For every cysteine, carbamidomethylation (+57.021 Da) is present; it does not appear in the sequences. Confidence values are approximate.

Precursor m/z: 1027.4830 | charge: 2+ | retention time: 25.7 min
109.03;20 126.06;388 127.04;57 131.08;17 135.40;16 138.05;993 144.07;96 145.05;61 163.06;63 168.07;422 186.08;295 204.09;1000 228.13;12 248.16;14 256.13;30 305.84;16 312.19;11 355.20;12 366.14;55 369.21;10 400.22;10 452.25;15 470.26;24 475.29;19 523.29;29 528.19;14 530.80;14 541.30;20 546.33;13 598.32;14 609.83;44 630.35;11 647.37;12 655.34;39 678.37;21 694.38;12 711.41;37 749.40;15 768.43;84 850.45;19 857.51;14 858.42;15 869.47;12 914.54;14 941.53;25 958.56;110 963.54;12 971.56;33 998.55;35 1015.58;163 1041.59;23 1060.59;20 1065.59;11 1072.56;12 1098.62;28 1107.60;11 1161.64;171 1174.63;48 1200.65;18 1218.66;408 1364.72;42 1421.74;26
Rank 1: TPLTAN[Glycan:HexNAc3Hex3]ITK [highly likely]
Modifications: an N-glycan of composition HexNAc3Hex3 on N6
Calculated mass: 2052.9461 Da
Error: +2.6 ppm
Backbone bonds with an ion: 6 of 8
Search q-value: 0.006
Fragment ions:
| m/z | ion |
|---|---|
| 248.16 | y2 |
| 475.29 | y4 |
| 546.33 | y5 |
| 647.37 | y6 |
| 857.51 | y8 |
| 312.19 | b3 |
| 598.32 | b6 |
| 711.41 | b7 |
| 630.35 | y6-NH3 |
| 694.38 | b7-NH3 |
| 138.05 | ox HexNAc fragment |
| 144.07 | ox HexNAc fragment |
| 168.07 | ox HexNAc-2H2O |
| 186.08 | ox HexNAc-H2O |
| 204.09 | ox HexNAc |
| 366.14 | ox HexHexNAc |
| 528.19 | ox Hex2HexNAc |
| 958.56 | Y0 |
| 1161.64 | Y1 |
| 1364.72 | Y2 |
| 228.13 | internal NI |
| 400.22 | internal LTAN |

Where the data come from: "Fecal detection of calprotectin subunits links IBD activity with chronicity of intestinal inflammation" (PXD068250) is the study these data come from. The sample analysed here came from Homo sapiens. The proteins had been digested by trypsin. The instrument in this experiment was Orbitrap Eclipse; ions were fragmented by HCD.